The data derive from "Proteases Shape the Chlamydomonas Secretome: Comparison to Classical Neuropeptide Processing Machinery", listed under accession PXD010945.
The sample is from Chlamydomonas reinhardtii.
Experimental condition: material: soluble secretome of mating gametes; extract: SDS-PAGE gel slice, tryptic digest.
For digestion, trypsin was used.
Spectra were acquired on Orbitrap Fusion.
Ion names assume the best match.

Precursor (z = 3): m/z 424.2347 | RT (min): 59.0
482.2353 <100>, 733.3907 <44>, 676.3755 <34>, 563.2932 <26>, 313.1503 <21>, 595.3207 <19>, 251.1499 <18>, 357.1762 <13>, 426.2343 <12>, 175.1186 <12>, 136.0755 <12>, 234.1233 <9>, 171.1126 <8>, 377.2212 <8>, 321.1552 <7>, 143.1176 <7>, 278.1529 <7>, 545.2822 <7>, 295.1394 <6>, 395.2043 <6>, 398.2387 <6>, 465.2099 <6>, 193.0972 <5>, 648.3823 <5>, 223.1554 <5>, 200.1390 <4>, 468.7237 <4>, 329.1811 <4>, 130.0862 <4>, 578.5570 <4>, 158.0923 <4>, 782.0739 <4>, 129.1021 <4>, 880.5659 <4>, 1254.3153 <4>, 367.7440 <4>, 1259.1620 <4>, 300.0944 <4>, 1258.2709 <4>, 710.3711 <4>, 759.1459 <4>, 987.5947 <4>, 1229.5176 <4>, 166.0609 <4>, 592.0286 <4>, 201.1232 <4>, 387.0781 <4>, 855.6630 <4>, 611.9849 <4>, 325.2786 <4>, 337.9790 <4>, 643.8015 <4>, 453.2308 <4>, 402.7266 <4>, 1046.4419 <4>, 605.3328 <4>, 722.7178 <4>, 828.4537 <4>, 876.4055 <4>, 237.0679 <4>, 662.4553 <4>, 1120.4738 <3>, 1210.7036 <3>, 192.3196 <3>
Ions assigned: 136.0755 Imm-Y | 158.0923 y(1)-NH3 | 175.1186 y(1) | 201.1232 internal IS | 223.1554 a(2) | 251.1499 b(2) | 295.1394 internal PTN-H2O | 313.1503 internal PTN | 321.1552 y(2)-NH3 | 329.1811 internal TNI | 395.2043 y(3) | 426.2343 internal PTNI | 465.2099 y(4)-NH3 | 482.2353 y(4) | 545.2822 b(5)-H2O | 563.2932 b(5) | 595.3207 y(5) | 648.3823 a(6) | 676.3755 b(6)
Interpretation: IHPTNIISGYR, confident
Modified residues: none
Chemical formula: C57H91N17O16
Theoretical neutral mass: 1269.6830 Da
Precursor error: -0.5 ppm
Bond coverage: 6 of 10